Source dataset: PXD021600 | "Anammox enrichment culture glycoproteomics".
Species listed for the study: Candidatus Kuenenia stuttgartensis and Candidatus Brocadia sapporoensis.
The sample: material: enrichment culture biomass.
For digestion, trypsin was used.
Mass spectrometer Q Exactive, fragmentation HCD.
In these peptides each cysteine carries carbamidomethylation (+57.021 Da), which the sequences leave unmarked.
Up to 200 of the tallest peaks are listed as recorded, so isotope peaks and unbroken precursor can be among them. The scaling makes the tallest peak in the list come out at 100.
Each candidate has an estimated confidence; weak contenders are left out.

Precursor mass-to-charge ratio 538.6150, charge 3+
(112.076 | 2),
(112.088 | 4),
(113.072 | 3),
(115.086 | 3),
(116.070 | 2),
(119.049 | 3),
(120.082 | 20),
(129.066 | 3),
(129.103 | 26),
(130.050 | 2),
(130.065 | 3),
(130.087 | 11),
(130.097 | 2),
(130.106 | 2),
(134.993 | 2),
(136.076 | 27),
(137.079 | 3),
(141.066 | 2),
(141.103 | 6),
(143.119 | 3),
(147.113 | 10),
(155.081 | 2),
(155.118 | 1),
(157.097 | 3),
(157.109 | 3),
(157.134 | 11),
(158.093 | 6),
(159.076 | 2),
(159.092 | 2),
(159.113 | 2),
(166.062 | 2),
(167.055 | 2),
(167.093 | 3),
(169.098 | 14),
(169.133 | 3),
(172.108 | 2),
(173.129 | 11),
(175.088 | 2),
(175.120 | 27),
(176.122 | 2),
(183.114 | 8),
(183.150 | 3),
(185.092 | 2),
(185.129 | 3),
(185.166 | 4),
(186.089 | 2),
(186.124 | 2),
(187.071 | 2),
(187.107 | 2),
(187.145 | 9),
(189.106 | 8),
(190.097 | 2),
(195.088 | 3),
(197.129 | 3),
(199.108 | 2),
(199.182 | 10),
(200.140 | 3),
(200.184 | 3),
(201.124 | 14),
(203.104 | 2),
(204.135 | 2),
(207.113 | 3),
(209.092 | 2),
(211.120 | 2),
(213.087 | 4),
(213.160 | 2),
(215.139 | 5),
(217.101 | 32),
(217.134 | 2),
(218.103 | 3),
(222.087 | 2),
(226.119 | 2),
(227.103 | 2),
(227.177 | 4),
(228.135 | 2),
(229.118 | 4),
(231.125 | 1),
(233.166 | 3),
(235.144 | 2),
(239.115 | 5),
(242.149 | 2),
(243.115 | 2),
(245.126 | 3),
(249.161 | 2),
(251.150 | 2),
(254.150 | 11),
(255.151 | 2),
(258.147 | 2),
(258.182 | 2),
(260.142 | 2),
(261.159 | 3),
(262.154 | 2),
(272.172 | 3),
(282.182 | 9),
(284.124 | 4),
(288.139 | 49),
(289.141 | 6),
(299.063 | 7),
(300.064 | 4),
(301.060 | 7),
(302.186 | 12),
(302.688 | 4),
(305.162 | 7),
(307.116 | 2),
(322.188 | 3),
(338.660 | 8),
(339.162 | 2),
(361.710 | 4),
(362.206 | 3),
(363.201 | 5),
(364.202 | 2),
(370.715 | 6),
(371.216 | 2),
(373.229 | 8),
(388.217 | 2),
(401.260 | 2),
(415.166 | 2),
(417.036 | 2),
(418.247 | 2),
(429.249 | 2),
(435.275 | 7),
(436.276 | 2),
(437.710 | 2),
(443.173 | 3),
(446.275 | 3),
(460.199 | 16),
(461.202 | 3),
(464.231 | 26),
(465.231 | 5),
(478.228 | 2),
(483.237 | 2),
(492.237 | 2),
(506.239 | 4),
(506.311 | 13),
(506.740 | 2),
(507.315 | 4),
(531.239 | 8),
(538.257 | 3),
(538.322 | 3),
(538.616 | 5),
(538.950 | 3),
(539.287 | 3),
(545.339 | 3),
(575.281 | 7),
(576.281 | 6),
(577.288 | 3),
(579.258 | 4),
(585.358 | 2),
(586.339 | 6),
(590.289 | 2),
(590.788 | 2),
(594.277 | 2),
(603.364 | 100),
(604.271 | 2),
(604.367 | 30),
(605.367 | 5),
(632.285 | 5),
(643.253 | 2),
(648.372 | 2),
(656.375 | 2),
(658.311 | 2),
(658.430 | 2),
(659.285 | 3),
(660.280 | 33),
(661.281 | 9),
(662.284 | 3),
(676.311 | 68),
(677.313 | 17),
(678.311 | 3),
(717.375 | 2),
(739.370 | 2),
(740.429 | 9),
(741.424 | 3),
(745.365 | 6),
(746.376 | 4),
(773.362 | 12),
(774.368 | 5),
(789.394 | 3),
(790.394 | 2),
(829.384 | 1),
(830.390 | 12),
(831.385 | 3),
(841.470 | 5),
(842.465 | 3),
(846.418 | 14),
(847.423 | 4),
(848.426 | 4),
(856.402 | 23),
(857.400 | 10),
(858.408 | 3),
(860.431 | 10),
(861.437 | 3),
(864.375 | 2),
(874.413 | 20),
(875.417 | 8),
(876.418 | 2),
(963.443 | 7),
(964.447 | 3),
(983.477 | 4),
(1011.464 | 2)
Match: not identified
Neutral mass: 1612.823 Da